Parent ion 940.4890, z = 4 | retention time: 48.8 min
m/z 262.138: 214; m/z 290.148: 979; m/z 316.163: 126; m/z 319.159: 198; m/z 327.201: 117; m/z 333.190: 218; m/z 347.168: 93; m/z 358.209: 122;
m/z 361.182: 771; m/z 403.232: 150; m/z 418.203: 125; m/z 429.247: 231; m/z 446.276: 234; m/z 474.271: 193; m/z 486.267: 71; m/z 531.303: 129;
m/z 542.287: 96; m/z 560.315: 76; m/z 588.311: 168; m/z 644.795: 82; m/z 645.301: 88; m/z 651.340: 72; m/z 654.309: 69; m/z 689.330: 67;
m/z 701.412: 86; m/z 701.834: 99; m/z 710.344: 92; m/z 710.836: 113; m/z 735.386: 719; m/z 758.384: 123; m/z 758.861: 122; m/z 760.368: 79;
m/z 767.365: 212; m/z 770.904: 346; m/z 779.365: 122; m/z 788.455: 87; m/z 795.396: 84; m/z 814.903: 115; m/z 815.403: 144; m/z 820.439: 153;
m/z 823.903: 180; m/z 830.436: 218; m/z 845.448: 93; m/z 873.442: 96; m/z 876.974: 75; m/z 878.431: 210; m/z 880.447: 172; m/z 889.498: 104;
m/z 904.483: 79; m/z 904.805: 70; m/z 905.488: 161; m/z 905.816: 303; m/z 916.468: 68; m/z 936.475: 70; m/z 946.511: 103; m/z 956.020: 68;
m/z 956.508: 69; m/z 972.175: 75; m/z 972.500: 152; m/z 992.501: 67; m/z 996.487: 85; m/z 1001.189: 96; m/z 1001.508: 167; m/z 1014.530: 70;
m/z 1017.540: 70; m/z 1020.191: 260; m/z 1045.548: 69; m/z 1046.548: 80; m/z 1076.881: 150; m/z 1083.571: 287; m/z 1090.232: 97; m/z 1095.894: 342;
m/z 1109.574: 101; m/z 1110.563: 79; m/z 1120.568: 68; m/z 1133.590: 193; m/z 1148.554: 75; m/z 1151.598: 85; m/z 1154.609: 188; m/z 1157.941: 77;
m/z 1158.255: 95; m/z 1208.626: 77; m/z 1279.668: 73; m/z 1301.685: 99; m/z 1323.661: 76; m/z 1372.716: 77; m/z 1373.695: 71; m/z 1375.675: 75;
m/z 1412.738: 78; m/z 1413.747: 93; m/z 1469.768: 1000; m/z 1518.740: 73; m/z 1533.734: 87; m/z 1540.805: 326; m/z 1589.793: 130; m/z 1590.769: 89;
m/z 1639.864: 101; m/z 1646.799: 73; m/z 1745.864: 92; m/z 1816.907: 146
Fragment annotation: 262.14 y(2); 290.15 b(3); 316.16 internal-PAF; 333.19 a(4); 361.18 b(4); 403.23 internal-AFAL; 446.28 a(5); 474.27 b(5); 531.30 b(6); 542.29 y(9)++; 560.32 a(7); 588.31 b(7); 651.34 y(11)++; 701.41 b(8); 735.39 y(13)++; 770.90 y(14)++; 788.46 y(7); 795.40 b(17)-NH3++; 820.44 y(15)++; 845.45 b(10); 876.97 y(16)++; 880.45 y(24)+++; 889.50 y(8); 916.47 b(19)-NH3++; 956.02 y(18)++; 972.18 y(27)+++; 972.50 y(27)+++ iso1; 1001.19 y(28)+++; 1020.19 b(31)+++; 1076.88 y(31)+++; 1083.57 y(9); 1095.89 b(33)+++; 1120.57 b(13); 1133.59 b(34)+++; 1154.61 y(10); 1301.69 y(11); 1372.72 y(12); 1469.77 y(13); 1540.81 y(14); 1589.79 b(17)-NH3; 1639.86 y(15)
Top hit: AAFALGGLGSGFASNREELSALVAPAFAH[+57.0215]TSQVLVDK, 0.70

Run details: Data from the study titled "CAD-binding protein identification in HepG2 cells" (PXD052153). Sample from Homo sapiens. Experimental condition: strain: HepG2; material: cell lysate; genotype: stable expression of FLAG-tagged CAD; treatment: pull-down with bait FLAG-CAD; extract: anti-FLAG M2 affinity purification, on-bead tryptic digest. Proteolytic enzyme: trypsin. Spectra were acquired by HCD fragmentation; the instrument was Q Exactive.